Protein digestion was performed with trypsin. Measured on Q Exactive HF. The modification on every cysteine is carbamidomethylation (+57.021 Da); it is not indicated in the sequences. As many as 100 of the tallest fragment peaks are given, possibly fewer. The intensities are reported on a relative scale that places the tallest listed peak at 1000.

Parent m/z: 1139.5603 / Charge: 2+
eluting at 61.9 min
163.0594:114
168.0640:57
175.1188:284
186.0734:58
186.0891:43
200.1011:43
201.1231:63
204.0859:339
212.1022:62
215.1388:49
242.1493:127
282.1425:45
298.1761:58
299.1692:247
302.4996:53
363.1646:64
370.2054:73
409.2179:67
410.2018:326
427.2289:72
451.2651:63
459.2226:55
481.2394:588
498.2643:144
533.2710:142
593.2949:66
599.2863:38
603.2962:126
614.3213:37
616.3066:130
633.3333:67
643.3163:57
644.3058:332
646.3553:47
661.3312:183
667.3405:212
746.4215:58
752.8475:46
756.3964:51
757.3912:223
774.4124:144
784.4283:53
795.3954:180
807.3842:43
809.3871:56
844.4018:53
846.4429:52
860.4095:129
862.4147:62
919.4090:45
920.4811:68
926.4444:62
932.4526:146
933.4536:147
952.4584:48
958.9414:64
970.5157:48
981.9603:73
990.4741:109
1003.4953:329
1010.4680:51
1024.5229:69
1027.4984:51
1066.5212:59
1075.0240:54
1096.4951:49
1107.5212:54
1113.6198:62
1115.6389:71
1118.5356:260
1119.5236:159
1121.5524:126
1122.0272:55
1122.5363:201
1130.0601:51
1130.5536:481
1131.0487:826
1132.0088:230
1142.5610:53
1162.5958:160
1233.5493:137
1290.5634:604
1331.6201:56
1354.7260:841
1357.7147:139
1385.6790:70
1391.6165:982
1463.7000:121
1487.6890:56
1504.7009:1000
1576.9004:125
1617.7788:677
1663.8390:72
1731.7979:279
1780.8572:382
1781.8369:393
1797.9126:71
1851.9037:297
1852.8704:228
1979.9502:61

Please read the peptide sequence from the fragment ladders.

Precursor m/z 1139.5603 at 2+ works out to 2277.106 Da neutral mass.

y fragments, read from the C-terminus, starting with one water and one proton (19.018):
y1 175.1188: +156.1010 = R
y3 451.2651: +276.1463 = a gap, perhaps L/I + Y
y5 667.3405: +216.0754 = a gap, perhaps D + T, or E + S
y6 795.3954: +128.0549 = Q
y7 932.4526: +137.0572 = H
y8 1003.4953: +71.0427 = A
y9 1118.5356: +115.0403 = D
y10 1233.5493: +115.0137 = D
y11 1290.5634: +57.0141 = G
y12 1391.6165: +101.0531 = T
y13 1504.7009: +113.0844 = L/I
y14 1617.7788: +113.0779 = L/I
y15 1780.8572: +163.0784 = Y
y16 1851.9037: +71.0465 = A
y17 1979.9502: +128.0465 = Q
Last y -> MH+ (whole peptide): 298.16 = a stretch that the mass alone does not identify

b series, read from the N-terminus, beginning at a proton (1.007):
b2 186.0891: +185.0818 = a gap, perhaps A + N, or G + Q
b3 299.1692: +113.0801 = L/I
b4 427.2289: +128.0597 = Q
b5 498.2643: +71.0354 = A
b6 661.3312: +163.0669 = Y
b7 774.4124: +113.0812 = L/I

Partial sequence: <gap 185.0818>LQAYLLTGDDAHQ<gap 216.0754><gap 276.1463>R. L stands for leucine or isoleucine, which have the same mass.

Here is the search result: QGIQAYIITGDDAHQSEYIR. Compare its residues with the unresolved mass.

185.0818: QG, 185.080 by calculation
216.0754: SE, 216.075 by calculation
276.1463: YI, 276.147 by calculation
Its calculated mass is 2277.103 Da, and the precursor gives 2277.106.

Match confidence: almost certain, 99%
Peak assignments: 1504.7009 [y13] | 1391.6165 [y12] | 1131.0487 [p-17^2] | 1617.7788 [y14] | 1290.5634 [y11] | 481.2394 [b5-17] | 1130.5536 [p-18^2] | 1780.8572 [y15] | 644.3058 [b6-17] | 1003.4953 [y8] | 410.2018 [b4-17] | 1851.9037 [y16] | 175.1188 [y1] | 1118.5356 [y9] | 299.1692 [b3] | 757.3912 [b7-17] | 667.3405 [y5] | 661.3312 [b6] | 795.3954 [y6] | 933.4536 [y7+i] | 932.4526 [y7] | 498.2643 [b5] | 774.4124 [b7] | 1233.5493 [y10] | 242.1493 [int(IQ)] | 990.4741 [y17^2] | 370.2054 [int(GIQA)] | 981.9603 [y17-17^2] | 427.2289 [b4] | 409.2179 [b4-18] | 633.3333 [a6] | 363.1646 [int(QAY)] | 451.2651 [y3] | 926.4444 [y16^2] | 1979.9502 [y17] | 1066.5212 [y19-18^2] | 746.4215 [a7] | 643.3163 [b6-18] | 809.3871 [y14^2] | 1487.6890 [y13-17] | 756.3964 [b7-18] | 215.1388 [int(IT)] | 752.8475 [y13^2] | 282.1425 [b3-17] | 200.1011 [int(QA)] | 186.0891 [b2]